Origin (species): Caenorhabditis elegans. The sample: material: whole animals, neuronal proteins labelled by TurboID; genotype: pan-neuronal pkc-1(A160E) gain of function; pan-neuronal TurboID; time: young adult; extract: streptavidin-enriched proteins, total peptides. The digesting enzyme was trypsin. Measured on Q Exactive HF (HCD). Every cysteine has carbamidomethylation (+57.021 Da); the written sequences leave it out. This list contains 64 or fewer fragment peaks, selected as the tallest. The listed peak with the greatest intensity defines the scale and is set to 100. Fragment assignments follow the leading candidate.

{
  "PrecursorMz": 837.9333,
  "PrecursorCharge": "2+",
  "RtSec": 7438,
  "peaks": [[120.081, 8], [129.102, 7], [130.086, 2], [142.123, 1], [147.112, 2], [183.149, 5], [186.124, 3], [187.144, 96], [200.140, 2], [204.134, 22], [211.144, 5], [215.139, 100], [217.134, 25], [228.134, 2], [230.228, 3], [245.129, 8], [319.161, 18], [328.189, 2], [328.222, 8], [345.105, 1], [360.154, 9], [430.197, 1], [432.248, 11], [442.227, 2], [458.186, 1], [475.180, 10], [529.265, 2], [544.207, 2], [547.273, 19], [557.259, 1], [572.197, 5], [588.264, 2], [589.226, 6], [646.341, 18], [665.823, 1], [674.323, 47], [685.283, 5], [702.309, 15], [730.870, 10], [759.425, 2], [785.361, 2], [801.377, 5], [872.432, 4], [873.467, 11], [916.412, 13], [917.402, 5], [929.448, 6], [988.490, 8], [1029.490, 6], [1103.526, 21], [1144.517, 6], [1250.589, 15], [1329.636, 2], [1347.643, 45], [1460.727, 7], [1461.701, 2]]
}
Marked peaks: 147.11 [y1 +K], 204.13 [y2 +G], 319.16 [y3 +D], 432.25 [y4 +I], 547.27 [y5 +D], 646.34 [y6 +V], 759.43 [y7 +I], 873.47 [y8 +N], 988.49 [y9 +D], 1103.53 [y10 +D], 1250.59 [y11 +F], 1347.64 [y12 +P], 674.32 [y12^2+], 1460.73 [y13 +L], 730.87 [y13^2+], 215.14 [b2 +TI], 328.22 [b3 +L], 129.10 [y1-18], 130.09 [y1-17], 186.12 [y2-18], 529.27 [y5-18], 1329.64 [y12-18], 187.14 [a2], 183.15 [internal LP-28], 200.14 [internal NI-28], 211.14 [internal LP], 217.13 [internal PF-28], 228.13 [internal NI], 245.13 [internal PF], 328.19 [internal IVD], 345.11 [internal DDN], 360.15 [internal PFD], 442.23 [internal DNIV], 458.19 [internal DDNI], 475.18 [internal PFDD], 589.23 [internal PFDDN], 702.31 [internal PFDDNI], 120.08 [immonium F]
Leading candidate: TILPFDDNIVDIDGK (99%)
Bonds covered: 13 of 14 | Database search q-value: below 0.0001 | Observed mass: 1673.852 Da | Order not shown by the fragments: T1-I2